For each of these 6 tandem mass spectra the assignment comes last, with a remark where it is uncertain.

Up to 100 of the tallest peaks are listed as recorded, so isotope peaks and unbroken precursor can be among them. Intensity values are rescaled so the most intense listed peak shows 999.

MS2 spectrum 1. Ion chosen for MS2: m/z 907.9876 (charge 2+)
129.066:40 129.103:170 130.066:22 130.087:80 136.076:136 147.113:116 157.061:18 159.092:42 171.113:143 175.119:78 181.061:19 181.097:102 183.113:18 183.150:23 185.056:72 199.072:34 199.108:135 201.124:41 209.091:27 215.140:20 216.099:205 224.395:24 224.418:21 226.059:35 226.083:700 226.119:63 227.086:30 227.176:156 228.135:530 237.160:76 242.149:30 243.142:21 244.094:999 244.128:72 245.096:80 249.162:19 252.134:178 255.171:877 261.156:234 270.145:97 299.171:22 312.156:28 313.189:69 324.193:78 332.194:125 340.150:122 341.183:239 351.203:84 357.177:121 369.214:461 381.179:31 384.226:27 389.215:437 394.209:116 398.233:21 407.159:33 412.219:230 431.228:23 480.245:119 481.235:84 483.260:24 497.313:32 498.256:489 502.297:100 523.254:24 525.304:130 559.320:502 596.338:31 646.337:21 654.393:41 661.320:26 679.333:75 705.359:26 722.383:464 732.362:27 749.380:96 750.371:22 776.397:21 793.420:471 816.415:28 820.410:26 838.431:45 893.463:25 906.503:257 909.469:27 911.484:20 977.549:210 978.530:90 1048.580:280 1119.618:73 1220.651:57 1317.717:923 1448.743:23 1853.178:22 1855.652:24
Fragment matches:
y1 +K	147.113
y2 +N	261.156
y3 +A	332.194
y4 +G	389.215
y5 +L	502.297
y6 +G	559.320
y7 +Y	722.383
y8 +A	793.420
y10 +AI	977.549
y11 +A	1048.580
y12 +A	1119.618
y14 +PT	1317.717
b2 +[Formyl]-II	255.171
b3 +N	369.214
b4 +E	498.256
b8	838.431
y1-H2O	129.103
y1-NH3	130.087
y2-NH3	244.128
y7-NH3	705.359
y8-NH3	776.397
b2-H2O	237.160
b3-H2O	351.203
b4-H2O	480.245
b6-NH3	679.333
b7-H2O	749.380
b7-NH3	750.371
a2	227.176
internal-GA	129.066
internal-GL	171.113
internal-PT-H2O	181.097
internal-PT	199.108
internal-NE-CO	216.099
internal-NE-H2O	226.083
internal-IN	228.135
internal-LGA	242.149
internal-NE	244.094
internal-PTA-H2O	252.134
internal-PTA	270.145
internal-GLGA	299.171
internal-PTAA	341.183
internal-INE	357.177
internal-PTAAA	412.219
internal-PTAAAI	525.304
Y immonium	136.076
internal-NE-H2O M+1	227.086
internal-NE M+1	245.096
Proposed peptide: [Formyl]-IINEPTAAAIAYGLGANK
Posterior probability: 0.75
Not ruled out: something unlisted (0.25)
Neutral mass: 1813.961 Da

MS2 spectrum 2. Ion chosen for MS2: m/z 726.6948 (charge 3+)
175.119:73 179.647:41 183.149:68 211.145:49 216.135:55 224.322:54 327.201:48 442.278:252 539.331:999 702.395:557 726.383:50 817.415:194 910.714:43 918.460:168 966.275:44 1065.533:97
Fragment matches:
y1 +R	175.119
y4 +PLG	442.278
y5 +P	539.331
y6 +Y	702.395
y7 +D	817.415
y8 +T	918.460
y9 +F	1065.533
b2 +IP	211.145
a2	183.149
internal-SK	216.135
Proposed peptide: IPSKPMC[Carbamidomethyl]VEAFTDYPPLGR
Posterior probability: 0.90
Modified residues: carbamidomethylation on C7 | Molecular formula: C98H152N24O28S2 | Error: -1.1 ppm | Explained intensity: 90% | Neutral mass: 2177.063 Da

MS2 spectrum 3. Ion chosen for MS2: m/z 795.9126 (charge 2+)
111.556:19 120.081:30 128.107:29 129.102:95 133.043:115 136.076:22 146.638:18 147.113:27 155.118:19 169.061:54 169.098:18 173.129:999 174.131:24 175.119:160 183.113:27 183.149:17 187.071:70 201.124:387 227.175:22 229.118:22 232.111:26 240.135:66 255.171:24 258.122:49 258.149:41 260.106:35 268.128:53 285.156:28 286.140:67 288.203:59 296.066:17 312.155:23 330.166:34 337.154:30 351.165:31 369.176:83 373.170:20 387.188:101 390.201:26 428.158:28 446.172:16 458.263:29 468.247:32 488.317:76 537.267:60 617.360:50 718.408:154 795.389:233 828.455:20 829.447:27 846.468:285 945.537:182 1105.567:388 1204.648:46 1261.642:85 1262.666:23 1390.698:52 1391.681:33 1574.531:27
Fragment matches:
y1 +R	175.119
y2 +L	288.203
y4 +TV	488.317
y5 +E	617.360
y6 +T	718.408
y7 +Q	846.468
y8 +V	945.537
y9 +C[Carbamidomethyl]	1105.567
y12 +EGV	1390.698
b2 +TV	201.124
b3 +E	330.166
b4 +G	387.188
y7-H2O	828.455
y7-NH3	829.447
b2-H2O	183.113
b3-H2O	312.155
b4-H2O	369.176
b5-H2O	468.247
a2	173.129
internal-EG-H2O	169.061
internal-EG	187.071
internal-VE	229.118
internal-VC[Carbamidomethyl]-CO	232.111
internal-VC[Carbamidomethyl]	260.106
internal-VEG-H2O	268.128
internal-VEG	286.140
internal-EGVC[Carbamidomethyl]	446.172
C(cam) immonium	133.043
a2 M+1	174.131
Proposed peptide: TVEGVC[Carbamidomethyl]VQTETVLR
Posterior probability: 0.99
Modified residues: carbamidomethylation on C6 | Molecular formula: C66H115N19O24S | Error: +1.5 ppm | Explained intensity: 75% | Neutral mass: 1589.811 Da

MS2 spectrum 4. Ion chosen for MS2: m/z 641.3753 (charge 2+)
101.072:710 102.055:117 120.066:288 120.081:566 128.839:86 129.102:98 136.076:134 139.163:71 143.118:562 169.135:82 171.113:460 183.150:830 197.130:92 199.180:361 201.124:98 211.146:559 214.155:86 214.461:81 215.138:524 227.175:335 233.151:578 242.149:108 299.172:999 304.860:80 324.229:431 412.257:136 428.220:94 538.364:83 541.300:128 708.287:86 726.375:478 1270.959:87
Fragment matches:
y1 +T	120.066
y2 +L	233.151
b2 +AV	171.113
b3 +Q	299.172
b4 +I	412.257
b5 +E	541.300
b7 +GQ	726.375
y1-H2O	102.055
y2-H2O	215.138
y5-H2O	538.364
a2	143.118
internal-PI-CO	183.150
internal-II-CO	199.180
internal-PI	211.146
internal-QI-CO	214.155
internal-II	227.175
internal-QI	242.149
internal-PII	324.229
Q immonium	101.072
Proposed peptide: AVQIEGQPIILT
Posterior probability: 0.99
Modified residues: none | Molecular formula: C58H100N14O18 | Error: +1.6 ppm | Explained intensity: 82% | Neutral mass: 1280.736 Da

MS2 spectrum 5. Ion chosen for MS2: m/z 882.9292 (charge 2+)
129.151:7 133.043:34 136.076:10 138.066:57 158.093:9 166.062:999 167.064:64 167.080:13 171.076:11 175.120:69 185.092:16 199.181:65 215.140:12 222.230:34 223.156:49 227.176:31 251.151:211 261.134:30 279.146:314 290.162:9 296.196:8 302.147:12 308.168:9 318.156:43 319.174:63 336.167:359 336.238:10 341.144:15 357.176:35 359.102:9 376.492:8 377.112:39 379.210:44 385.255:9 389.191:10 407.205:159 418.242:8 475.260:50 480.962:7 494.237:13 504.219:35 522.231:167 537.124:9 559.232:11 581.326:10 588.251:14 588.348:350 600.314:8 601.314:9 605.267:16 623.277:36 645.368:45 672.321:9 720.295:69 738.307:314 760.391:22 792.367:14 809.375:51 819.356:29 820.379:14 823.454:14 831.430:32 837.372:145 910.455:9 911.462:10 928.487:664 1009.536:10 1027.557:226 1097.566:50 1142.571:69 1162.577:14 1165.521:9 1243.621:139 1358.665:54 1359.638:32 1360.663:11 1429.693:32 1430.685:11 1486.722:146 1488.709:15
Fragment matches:
y1 +R	175.120
y3 +GS	319.174
y4 +V	418.242
y5 +G	475.260
y6 +I	588.348
y8 +GD	760.391
y9 +A	831.430
y10 +P	928.487
y11 +V	1027.557
y12 +D	1142.571
y13 +T	1243.621
y14 +D	1358.665
y15 +A	1429.693
y16 +G	1486.722
b1 +[Formyl]-H	166.062
b2 +I	279.146
b3 +G	336.167
b4 +A	407.205
b5 +D	522.231
b6 +T	623.277
b7 +D	738.307
b8 +V	837.372
y1-NH3	158.093
y3-NH3	302.147
y10-NH3	911.462
y11-H2O	1009.536
b2-H2O	261.134
b3-H2O	318.156
b4-H2O	389.191
b5-H2O	504.219
b6-H2O	605.267
b7-H2O	720.295
a1	138.066
a2	251.151
a3	308.168
a4	379.210
a5	494.237
a8	809.375
internal-PAGD	341.144
internal-IGAD	357.176
b1 M+1	167.064
y15 M+1	1430.685
Proposed peptide: [Formyl]-HIGADTDVPAGDIGVGSR
Posterior probability: 0.90
Modified residues: formylation on the N-terminus | Molecular formula: C73H117N23O28 | Error: +0.0 ppm | Explained intensity: 88% | Neutral mass: 1763.844 Da

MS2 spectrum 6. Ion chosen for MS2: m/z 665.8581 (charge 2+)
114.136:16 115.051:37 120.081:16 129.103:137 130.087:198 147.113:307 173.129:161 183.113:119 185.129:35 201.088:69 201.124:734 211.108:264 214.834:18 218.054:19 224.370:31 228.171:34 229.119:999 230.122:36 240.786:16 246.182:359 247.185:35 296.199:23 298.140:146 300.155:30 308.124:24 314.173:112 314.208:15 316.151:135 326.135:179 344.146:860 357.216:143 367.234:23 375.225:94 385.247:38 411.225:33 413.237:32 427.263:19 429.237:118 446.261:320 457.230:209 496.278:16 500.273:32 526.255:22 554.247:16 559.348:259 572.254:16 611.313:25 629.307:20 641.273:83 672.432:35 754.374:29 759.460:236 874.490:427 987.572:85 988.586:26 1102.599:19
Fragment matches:
y1 +K	147.113
y2 +V	246.182
y3 +E	375.225
y4 +A	446.261
y5 +I	559.348
y6 +I	672.432
y7 +S	759.460
y8 +D	874.490
y9 +L	987.572
y10 +D	1102.599
b2 +[Formyl]-SL	229.119
b3 +D	344.146
b4 +L	457.230
b5 +D	572.254
y1-H2O	129.103
y1-NH3	130.087
y2-H2O	228.171
y3-H2O	357.216
y4-NH3	429.237
b2-H2O	211.108
b3-H2O	326.135
b5-H2O	554.247
b6-H2O	641.273
a2	201.124
a3	316.151
internal-IA	185.129
internal-AE	201.088
internal-SII-H2O	296.199
internal-AEV	300.155
internal-IAE	314.173
internal-SII	314.208
internal-SIIA	385.247
b2 M+1	230.122
y2 M+1	247.185
Proposed peptide: [Formyl]-SLDLDSIIAEVK
Posterior probability: 0.85
Not ruled out: something unlisted (0.15)
Modified residues: formylation on the N-terminus | Molecular formula: C58H99N13O22 | Error: -0.8 ppm | Explained intensity: 88% | Neutral mass: 1329.702 Da

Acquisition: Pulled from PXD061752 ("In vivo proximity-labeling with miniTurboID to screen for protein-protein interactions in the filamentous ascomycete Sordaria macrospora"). Taxon: Sordaria macrospora. Mycelium grown 3 days in BMM, biotin pulse; lysis, Strep-Tactin affinity capture of biotinylated proteins, SDS-PAGE, in-gel trypsin digestion, C18 StageTips; nanoLC C18 on Q Exactive HF, data-dependent top10 HCD; MaxQuant LFQ. Proteolysis was carried out with trypsin. Acquisition was done on Q Exactive HF. Processing: isotope clusters collapsed and converted to charge 1; other peaks left as measured.